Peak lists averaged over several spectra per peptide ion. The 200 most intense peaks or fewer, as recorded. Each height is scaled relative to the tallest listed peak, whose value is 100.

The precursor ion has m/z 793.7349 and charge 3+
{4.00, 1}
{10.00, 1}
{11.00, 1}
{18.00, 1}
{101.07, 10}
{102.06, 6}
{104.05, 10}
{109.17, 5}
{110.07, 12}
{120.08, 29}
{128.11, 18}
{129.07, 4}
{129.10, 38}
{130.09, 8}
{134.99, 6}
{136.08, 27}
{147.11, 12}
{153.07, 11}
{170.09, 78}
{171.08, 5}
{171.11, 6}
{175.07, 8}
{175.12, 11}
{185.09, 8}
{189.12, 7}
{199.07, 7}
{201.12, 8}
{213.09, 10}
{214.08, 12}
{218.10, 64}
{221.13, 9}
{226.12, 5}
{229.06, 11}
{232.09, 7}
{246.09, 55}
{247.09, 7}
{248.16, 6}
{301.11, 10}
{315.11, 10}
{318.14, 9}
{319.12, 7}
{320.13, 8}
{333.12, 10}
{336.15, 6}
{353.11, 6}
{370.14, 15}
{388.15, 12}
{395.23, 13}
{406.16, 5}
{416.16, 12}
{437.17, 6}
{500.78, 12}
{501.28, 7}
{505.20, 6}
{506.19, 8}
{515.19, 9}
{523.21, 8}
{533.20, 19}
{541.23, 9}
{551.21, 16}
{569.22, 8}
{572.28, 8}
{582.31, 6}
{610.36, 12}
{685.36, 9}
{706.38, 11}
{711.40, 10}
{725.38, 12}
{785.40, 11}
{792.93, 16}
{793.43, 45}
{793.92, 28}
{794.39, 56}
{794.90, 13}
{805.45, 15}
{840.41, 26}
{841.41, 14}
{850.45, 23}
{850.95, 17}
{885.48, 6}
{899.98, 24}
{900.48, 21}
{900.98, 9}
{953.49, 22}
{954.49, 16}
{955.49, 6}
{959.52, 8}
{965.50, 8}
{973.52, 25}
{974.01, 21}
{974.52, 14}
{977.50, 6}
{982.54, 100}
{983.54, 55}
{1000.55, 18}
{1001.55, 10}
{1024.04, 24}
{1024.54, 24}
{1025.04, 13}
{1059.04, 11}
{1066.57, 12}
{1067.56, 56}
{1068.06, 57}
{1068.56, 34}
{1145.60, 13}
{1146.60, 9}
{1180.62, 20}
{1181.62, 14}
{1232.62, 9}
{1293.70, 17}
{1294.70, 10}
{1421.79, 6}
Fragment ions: 147.11 -> y1 +K, 248.16 -> y2 +T, 395.23 -> y3 +F, 610.36 -> y5 +SK, 725.38 -> y6 +D, 840.41 -> y7 +D, 953.49 -> y8 +I, 1066.57 -> y9 +L, 1180.62 -> y10 +N, 1293.70 -> y11 +I, 1421.79 -> y12 +K, 711.40 -> y12++, 850.45 -> y14++ +DY, 899.98 -> y15++ +V, 973.52 -> y16++ +F, 1024.04 -> y17++ +T, 1067.56 -> y18++ +S, 246.09 -> b2 +NM, 333.12 -> b3 +S, 129.10 -> y1-H2O, 130.09 -> y1-NH3, 582.31 -> y10-NH3++, 1059.04 -> y18-NH3++, 229.06 -> b2-NH3, 315.11 -> b3-H2O, 416.16 -> b4-H2O, 218.10 -> a2, 318.14 -> internal STF-H2O, 320.13 -> internal MST, 336.15 -> internal STF, 104.05 -> Imm-M, 120.08 -> Imm-F, 136.08 -> Imm-Y, 247.09 -> b2 M+1, 841.41 -> y7 M+1, 850.95 -> y14++ M+1, 900.48 -> y15++ M+1, 900.98 -> y15++ M+2, 954.49 -> y8 M+1, 955.49 -> y8 M+2, 974.01 -> y16++ M+1, 974.52 -> y16++ M+2, 1024.54 -> y17++ M+1, 1025.04 -> y17++ M+2, 1068.06 -> y18++ M+1, 1068.56 -> y18++ M+2, 1181.62 -> y10 M+1, 1294.70 -> y11 M+1
Ranked matches:
* NMSTFVDYKINLIDDSKFTK (firm)
Chemical formula: C107H167N25O34S
Monoisotopic mass: 2378.1828 Da
Explained intensity: 51%
Bonds covered: 16 of 19
Order taken from the database: N1-M2, D7-Y8, S16-K17

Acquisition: Taxon: Escherichia coli. The fragmentation method was HCD.